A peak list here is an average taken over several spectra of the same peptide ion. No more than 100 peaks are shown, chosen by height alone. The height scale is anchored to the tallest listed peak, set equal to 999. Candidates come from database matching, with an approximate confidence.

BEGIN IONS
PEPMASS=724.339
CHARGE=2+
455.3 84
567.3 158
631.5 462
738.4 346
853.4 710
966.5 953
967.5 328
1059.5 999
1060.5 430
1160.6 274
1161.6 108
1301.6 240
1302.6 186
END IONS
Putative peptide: DATGHIDYADLEK
Estimated confidence: confident
Modifications: none
Backbone bonds with an ion: 7 of 12
From protein: Serine hydroxymethyltransferase (glyA, P0A825)
Taxon: Escherichia coli
Stretches of unproven order: D1-A2, G4-H5, Y8-D10, L11-E12
Annotated peaks:
567.3: a6
631.5: y11^2
738.4: y6
853.4: y7
966.5: y8
967.5: y8 iso1
1059.5: b10
1060.5: b10 iso1
1160.6: y10
1161.6: y10 iso1
1301.6: b12
1302.6: b12 iso1

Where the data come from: Organism: Escherichia coli. Fragmentation used: HCD. Expect fragment mass errors of up to 0.5 m/z.